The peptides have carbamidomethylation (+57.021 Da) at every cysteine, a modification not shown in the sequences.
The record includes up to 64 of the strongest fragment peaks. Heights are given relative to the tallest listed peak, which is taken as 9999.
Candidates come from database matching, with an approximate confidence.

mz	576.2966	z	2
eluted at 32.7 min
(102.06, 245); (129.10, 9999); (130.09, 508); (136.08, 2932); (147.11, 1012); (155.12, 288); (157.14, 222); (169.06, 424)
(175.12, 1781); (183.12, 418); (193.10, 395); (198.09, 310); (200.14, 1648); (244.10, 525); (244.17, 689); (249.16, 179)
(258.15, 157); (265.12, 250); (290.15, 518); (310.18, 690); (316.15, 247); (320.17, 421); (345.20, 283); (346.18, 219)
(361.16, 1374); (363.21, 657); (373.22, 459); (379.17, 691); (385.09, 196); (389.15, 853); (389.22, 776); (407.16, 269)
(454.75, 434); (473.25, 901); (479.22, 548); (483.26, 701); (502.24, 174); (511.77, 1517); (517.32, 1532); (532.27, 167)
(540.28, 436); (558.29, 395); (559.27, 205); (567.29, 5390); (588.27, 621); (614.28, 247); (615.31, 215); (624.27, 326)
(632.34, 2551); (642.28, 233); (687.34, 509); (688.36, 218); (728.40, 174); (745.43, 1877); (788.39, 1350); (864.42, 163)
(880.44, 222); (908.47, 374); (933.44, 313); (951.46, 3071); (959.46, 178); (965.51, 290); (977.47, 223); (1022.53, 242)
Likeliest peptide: EGGYLDKVDR 0.99
Elemental formula: C49H78N14O18
Calculated monoisotopic mass: 1150.5619 Da
Share of listed intensity explained: 45%
Protein match: SDR family oxidoreductase (RAK27_05815, A0AAW9K353)
Protein's organism: Carnobacterium maltaromaticum
Observed mass: 1150.579 Da
Stretches of unproven order: none
Marked peaks: precursor-H2O++ at 567.29 | imm(Y) at 136.08 | y5+ at 632.34 | y6+ at 745.43 | y1+ at 175.12 | y4+ at 517.32 | y9++ at 511.77 | b4-H2O+ at 389.15 | y3+ at 389.22 | y8++ at 483.26 | a4+ at 379.17 | b3+ at 244.10 | y2+ at 290.15 | y6++ at 373.22 | y7++ at 454.75 | b2-H2O+ at 169.06 | y8+ at 965.51 | b4+ at 407.16 | a1+ at 102.06 | y9+ at 1022.53 | b9+ at 977.47 | y5-NH3+ at 615.31 | b9-H2O+ at 959.46 | b5-H2O+ at 502.24 | y6-NH3+ at 728.40

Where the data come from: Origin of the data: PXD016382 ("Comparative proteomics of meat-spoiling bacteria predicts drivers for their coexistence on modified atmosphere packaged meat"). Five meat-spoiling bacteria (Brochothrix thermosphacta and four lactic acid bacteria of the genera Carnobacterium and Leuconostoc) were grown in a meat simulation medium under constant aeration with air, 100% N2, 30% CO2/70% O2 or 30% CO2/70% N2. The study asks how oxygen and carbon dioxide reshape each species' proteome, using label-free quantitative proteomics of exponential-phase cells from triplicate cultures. Recorded for this sample: material: bacterial cells; medium: meat simulation medium; time: exponential growth phase. The peptides result from digestion with trypsin. Fragment spectra were generated by HCD and measured on Q Exactive HF-X.